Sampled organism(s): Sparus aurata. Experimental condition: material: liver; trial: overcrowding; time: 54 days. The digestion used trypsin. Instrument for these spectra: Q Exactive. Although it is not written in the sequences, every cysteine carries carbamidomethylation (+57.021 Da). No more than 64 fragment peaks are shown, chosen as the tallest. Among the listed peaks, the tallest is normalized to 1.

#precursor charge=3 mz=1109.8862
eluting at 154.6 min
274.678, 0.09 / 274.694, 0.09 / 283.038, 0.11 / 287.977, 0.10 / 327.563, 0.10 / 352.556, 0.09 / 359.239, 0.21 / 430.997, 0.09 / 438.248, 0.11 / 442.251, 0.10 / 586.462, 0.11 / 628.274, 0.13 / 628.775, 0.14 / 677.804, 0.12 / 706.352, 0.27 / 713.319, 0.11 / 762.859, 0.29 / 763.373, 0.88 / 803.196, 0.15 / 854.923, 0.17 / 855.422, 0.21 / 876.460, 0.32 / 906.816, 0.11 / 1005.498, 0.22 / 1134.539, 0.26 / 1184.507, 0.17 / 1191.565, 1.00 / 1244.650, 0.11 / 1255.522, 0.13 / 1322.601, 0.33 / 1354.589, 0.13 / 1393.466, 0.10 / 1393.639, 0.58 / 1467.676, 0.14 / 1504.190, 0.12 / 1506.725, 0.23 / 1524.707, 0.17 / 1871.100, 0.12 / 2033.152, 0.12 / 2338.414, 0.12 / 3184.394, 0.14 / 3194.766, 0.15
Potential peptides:
  ETAADMGSHQGVAVLGIALIAMGEEIGSEMALR - 99%
Chemical formula: C140H235N39O48S3; Mass error: +1.8 ppm; Share of listed intensity explained: 72%; Backbone bonds with an ion: 16 of 32; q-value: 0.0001; Observed mass: 3326.637 Da; Residues whose order the peaks leave open: E1-V12, I17-A18, S28-M30, A31-R33
Fragment ions:
359.24 y3 +ALR
706.35 y6 +SEM
763.37 y7 +G
876.46 y8 +I
1005.50 y9 +E
1134.54 y10 +E
1191.57 y11 +G
1322.60 y12 +M
1393.64 y13 +A
1506.73 y14 +I
1184.51 b12
1255.52 b13 +A
628.27 b13^2
1354.59 b14 +V
677.80 b14^2
1467.68 b15 +L
1524.71 b16 +G
762.86 b16^2
854.92 b18^2 +IA
628.78 b13^2 13C
855.42 b18^2 13C